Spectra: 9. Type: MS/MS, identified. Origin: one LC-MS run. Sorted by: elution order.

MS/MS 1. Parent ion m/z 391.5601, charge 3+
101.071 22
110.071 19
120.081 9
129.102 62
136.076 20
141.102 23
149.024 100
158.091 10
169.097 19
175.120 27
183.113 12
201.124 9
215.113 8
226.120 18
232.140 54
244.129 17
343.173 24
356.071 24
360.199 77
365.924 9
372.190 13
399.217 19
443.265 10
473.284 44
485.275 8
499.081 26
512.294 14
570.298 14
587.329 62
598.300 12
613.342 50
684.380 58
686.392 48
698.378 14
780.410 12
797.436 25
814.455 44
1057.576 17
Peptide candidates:
1) LDKQVNLQGR via the M+2 peak | very strong, 99%
Labelled peaks: 101.071 = imm(Q); 158.091 = y1-NH3+; 175.120 = y1+; 201.124 = a2+; 215.113 = y2-NH3+; 232.140 = y2+; 244.129 = int. DK; 343.173 = y3-NH3+; 360.199 = y3+; 372.190 = int. DKQ; 399.217 = y7-NH3++; 473.284 = y4+; 485.275 = b4+; 570.298 = y5-NH3+; 587.329 = y5+; 686.392 = y6+; 698.378 = b6+; 797.436 = y7-NH3+; 814.455 = y7+; 1057.576 = y9+

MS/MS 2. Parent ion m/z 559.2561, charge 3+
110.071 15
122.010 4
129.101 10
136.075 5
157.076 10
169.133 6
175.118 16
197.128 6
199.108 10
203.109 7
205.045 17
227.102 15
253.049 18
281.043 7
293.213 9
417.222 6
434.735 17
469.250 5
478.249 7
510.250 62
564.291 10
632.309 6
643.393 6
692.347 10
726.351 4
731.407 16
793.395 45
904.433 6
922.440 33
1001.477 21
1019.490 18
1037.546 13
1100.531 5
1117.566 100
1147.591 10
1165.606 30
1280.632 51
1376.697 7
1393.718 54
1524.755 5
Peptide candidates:
1) C[+45.9877]MIDQTHEERPIR via the M+2 peak | very strong, 99%
Labelled peaks: 110.071 = imm(H); 122.010 = a1+; 175.118 = y1+; 253.049 = a2+; 281.043 = b2+; 632.309 = y10-NH3++; 1037.546 = y8+; 1147.591 = y9-H2O+; 1165.606 = y9+; 1280.632 = y10+; 1376.697 = y11-NH3+; 1393.718 = y11+; 1524.755 = y12+

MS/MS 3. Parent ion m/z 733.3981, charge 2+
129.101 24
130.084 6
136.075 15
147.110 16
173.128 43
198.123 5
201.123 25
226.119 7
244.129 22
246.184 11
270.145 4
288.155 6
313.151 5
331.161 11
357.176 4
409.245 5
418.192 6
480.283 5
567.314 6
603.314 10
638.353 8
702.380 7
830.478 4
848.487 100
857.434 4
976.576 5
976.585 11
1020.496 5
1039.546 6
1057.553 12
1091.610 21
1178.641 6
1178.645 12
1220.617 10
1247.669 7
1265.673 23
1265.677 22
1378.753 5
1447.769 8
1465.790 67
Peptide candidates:
1) SLSSN[+0.9840]KPLASAYVK | very strong, 99%
Labelled peaks: 129.101 = y1-H2O+; 130.084 = y1-NH3+; 136.075 = imm(Y); 173.128 = a2+; 201.123 = b2+; 244.129 = int. N[+0.9840]K; 246.184 = y2+; 270.145 = b3-H2O+; 288.155 = b3+; 313.151 = int. SN[+0.9840]K-H2O; 331.161 = int. SN[+0.9840]K; 357.176 = b4-H2O+; 409.245 = y3+; 418.192 = int. SSN[+0.9840]K; 480.283 = y4+; 567.314 = y5+; 603.314 = int. PLASAY; 638.353 = y6+; 830.478 = y8-H2O+; 848.487 = y8+; 976.585 = y9+; 1039.546 = b11-H2O+; 1057.553 = b11+; 1091.610 = y10+; 1178.641 = y11+; 1220.617 = b12+; 1247.669 = y12-H2O+; 1265.673 = y12+; 1378.753 = y13+; 1465.790 = precursor+

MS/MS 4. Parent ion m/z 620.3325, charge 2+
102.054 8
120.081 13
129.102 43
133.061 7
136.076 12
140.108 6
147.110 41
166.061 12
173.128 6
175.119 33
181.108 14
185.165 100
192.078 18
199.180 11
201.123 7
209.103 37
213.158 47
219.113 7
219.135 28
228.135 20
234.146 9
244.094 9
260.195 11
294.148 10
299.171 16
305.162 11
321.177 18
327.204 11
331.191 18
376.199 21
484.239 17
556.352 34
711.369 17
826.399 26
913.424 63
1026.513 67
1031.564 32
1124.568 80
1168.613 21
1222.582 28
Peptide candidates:
1) LVLSDGVAYSSK via the M+1 peak | strong, 90%
Labelled peaks: 129.102 = y1-H2O+; 136.076 = imm(Y); 147.110 = y1+; 173.128 = int. LS-CO; 185.165 = a2+; 201.123 = int. LS; 213.158 = b2+; 228.135 = int. GVA; 234.146 = y2+; 321.177 = y3+; 484.239 = y4+; 711.369 = y7+; 826.399 = y8+; 913.424 = y9+; 1026.513 = y10+

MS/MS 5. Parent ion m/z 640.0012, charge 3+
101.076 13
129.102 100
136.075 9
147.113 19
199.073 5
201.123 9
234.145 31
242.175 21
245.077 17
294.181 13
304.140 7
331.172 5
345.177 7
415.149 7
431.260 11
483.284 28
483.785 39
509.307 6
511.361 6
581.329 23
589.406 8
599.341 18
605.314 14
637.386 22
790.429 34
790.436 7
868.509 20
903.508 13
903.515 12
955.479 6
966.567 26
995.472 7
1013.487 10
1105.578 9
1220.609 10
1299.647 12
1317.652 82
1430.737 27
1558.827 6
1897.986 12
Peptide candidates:
1) EDLKLPDSDLGKEIESK via the M+2 peak | very strong, 99%
Labelled peaks: 129.102 = y1-H2O+; 147.113 = y1+; 234.145 = y2+; 245.077 = b2+; 345.177 = y3-H2O+; 415.149 = int. PDSD; 581.329 = b5-H2O+; 599.341 = b5+; 605.314 = y5+; 790.429 = y7+; 903.515 = y8+; 995.472 = b9-H2O+; 1013.487 = b9+; 1105.578 = y10+; 1220.609 = y11+; 1299.647 = y12-H2O+; 1317.652 = y12+; 1430.737 = y13+; 1558.827 = y14+

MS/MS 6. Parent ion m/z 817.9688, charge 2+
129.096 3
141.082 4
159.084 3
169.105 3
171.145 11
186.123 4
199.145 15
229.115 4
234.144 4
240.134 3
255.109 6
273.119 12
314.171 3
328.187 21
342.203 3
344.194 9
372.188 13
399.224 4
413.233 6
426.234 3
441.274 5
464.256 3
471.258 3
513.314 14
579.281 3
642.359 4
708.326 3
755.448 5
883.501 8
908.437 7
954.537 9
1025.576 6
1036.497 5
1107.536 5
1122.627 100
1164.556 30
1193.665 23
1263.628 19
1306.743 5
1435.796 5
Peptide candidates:
1) VVEIAPAAQLEPQLR via the M+1 peak | very strong, 99%
Labelled peaks: 199.145 = b2+; 240.134 = int. APA; 314.171 = int. EIA; 328.187 = b3+; 342.203 = int. VEI; 441.274 = b4+; 513.314 = y4+; 642.359 = y5+; 755.448 = y6+; 883.501 = y7+; 954.537 = y8+; 1025.576 = y9+; 1122.627 = y10+; 1193.665 = y11+; 1306.743 = y12+; 1435.796 = y13+

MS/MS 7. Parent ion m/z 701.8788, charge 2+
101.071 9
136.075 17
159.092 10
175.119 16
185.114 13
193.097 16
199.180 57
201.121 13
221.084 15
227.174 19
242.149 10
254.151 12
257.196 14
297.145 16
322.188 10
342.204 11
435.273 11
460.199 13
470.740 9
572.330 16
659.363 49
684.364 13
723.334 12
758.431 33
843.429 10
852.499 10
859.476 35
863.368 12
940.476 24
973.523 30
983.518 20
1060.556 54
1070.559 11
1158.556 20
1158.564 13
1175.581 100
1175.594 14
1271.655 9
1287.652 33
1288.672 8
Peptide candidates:
1) LLDSNTVSHLFR via the M+1 peak | very strong, 99%
Labelled peaks: 175.119 = y1+; 199.180 = a2+; 227.174 = b2+; 322.188 = y2+; 342.204 = b3+; 435.273 = y3+; 572.330 = y4+; 659.363 = y5+; 758.431 = y6+; 859.476 = y7+; 973.523 = y8+; 1060.556 = y9+; 1158.556 = y10-NH3+; 1175.581 = y10+; 1288.672 = y11+

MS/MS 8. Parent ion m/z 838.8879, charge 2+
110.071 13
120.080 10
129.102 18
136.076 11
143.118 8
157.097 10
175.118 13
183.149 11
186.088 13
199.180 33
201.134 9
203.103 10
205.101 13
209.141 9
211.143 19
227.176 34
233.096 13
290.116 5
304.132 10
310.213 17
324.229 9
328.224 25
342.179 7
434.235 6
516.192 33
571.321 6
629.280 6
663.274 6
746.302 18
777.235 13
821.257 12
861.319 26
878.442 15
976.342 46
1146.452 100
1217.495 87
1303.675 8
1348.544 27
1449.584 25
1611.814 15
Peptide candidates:
1) LLTMAGIDDC[+45.9877]YTSAR via the M+1 peak | strong, 90%
Labelled peaks: 136.076 = imm(Y); 175.118 = y1+; 199.180 = a2+; 205.101 = int. TM-CO; 227.176 = b2+; 233.096 = int. TM; 304.132 = int. TMA; 310.213 = b3-H2O+; 328.224 = b3+; 434.235 = y4+; 746.302 = y6+; 861.319 = y7+; 976.342 = y8+; 1146.452 = y10+; 1217.495 = y11+; 1348.544 = y12+; 1449.584 = y13+

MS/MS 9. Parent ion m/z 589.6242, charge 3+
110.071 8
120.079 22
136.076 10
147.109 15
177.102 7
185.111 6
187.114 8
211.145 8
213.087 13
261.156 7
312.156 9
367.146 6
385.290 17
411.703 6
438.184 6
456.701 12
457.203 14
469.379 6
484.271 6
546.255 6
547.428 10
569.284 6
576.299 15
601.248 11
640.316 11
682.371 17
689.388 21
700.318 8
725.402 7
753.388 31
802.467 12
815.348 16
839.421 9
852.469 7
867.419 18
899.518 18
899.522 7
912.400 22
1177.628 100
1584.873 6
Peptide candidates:
1) GFGHIGIAVPDVYAAC[+45.9877]K via the M+3 peak | strong, 90%
Labelled peaks: 110.071 = imm(H); 120.079 = imm(F); 136.076 = imm(Y); 177.102 = a2+; 312.156 = int. VPD; 367.146 = y3+; 438.184 = y4+; 456.701 = y8++; 457.203 = y8++ isotope; 546.255 = int. PDVYA; 569.284 = b6+; 601.248 = y5+; 682.371 = b7+; 700.318 = y6+; 815.348 = y7+; 852.469 = b9+; 912.400 = y8+

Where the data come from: Species sampled: Acipenser baerii. Cleaved with trypsin. Mass spectrometer used: Orbitrap Exploris 480.